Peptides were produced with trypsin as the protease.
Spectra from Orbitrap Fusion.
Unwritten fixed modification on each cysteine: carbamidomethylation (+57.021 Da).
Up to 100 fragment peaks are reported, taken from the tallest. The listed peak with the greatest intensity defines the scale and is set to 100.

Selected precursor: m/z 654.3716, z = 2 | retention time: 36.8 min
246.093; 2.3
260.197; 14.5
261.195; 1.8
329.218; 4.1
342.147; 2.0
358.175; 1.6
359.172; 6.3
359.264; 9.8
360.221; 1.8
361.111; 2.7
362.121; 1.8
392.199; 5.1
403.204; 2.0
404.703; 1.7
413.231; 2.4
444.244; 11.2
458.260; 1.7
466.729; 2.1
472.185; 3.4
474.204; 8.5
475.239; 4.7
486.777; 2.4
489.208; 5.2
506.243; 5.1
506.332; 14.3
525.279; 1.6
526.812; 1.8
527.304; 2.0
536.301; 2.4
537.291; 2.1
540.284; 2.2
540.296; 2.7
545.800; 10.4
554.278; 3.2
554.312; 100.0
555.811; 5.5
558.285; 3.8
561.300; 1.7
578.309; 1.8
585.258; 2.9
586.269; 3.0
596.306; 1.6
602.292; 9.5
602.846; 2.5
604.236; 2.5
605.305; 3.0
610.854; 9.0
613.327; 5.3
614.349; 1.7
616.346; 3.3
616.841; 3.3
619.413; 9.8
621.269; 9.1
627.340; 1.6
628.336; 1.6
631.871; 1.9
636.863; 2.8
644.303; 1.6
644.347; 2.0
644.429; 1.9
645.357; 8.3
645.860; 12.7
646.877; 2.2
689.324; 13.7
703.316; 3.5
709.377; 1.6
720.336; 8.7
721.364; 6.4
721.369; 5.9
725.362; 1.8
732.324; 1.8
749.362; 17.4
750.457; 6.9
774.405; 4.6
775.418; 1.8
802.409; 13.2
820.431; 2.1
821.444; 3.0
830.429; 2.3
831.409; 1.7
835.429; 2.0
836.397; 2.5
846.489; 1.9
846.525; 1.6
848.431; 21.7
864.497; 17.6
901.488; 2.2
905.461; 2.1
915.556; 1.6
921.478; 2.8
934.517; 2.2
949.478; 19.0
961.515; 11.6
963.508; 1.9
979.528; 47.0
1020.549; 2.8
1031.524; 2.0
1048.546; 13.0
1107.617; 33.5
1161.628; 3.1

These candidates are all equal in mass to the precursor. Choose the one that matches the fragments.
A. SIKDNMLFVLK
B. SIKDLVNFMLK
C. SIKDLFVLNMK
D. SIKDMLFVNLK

Candidate A.

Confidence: 0.99
Assigned peaks:
- y2, 260.197
- y3, 359.264
- y4, 506.332
- y5, 619.413
- y6, 750.457
- y7, 864.497
- y8, 979.528
- y9, 1107.617
- y9²⁺, 554.312
- y10²⁺, 610.854
- b3, 329.218
- b4, 444.244
- b5, 558.285
- b6, 689.324
- b7, 802.409
- b8, 949.478
- b8²⁺, 475.239
- b9, 1048.546
- b10, 1161.628
- y8-H2O, 961.515
- y9-NH3²⁺, 545.800
- b8-NH3²⁺, 466.729
- b9-NH3, 1031.524
- a8, 921.478
- a9, 1020.549
- parent-NH3²⁺, 645.860
- NML internal, 359.172
- MLF internal, 392.199
- KDNM internal, 489.208
- NMLF internal, 506.243